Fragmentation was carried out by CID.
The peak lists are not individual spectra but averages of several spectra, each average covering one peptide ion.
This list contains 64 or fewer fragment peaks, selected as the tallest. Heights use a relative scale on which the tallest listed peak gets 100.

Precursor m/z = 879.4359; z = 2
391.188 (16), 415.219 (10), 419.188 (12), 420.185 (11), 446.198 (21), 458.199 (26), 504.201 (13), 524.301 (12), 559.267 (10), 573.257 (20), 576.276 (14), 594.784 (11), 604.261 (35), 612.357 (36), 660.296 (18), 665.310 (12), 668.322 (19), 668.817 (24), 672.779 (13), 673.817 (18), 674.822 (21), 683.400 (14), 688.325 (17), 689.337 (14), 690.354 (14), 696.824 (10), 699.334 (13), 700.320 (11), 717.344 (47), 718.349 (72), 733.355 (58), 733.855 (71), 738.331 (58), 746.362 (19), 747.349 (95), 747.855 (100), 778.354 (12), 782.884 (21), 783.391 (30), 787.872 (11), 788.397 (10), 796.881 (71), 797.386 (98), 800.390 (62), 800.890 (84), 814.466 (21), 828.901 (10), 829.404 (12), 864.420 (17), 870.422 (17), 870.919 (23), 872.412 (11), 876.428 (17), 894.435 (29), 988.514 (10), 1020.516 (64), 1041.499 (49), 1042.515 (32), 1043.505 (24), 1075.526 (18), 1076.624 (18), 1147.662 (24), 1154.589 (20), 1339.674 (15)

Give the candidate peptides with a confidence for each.
TGPYGQIFRPDNFVF
ID confidence: 0.99

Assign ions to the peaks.
391.19 [a_4] | 419.19 [b_4] | 446.20 [internal PYGQ] | 458.20 [b_5-H2O] | 573.26 [internal PDNFV] | 576.28 [a_6] | 604.26 [b_6] | 665.31 [b_12-NH3²⁺] | 673.82 [b_12²⁺] | 699.33 [b_7-H2O] | 700.32 [b_7-NH3] | 717.34 [b_7] | 738.33 [y_6] | 747.35 [b_13²⁺] | 747.86 [b_13²⁺ isotope] | 787.87 [b_14-H2O²⁺] | 796.88 [b_14²⁺] | 797.39 [b_14²⁺ isotope] | 800.39 [y_13²⁺] | 800.89 [y_13²⁺ isotope] | 828.90 [y_14²⁺] | 829.40 [y_14²⁺ isotope] | 864.42 [b_8] | 870.42 [p-H2O²⁺] | 870.92 [p-NH3²⁺] | 876.43 [y_7-H2O] | 894.44 [y_7] | 1020.52 [b_9] | 1041.50 [y_8] | 1042.52 [y_8 isotope] | 1043.51 [y_8 2nd isotope] | 1154.59 [y_9] | 1339.67 [y_11]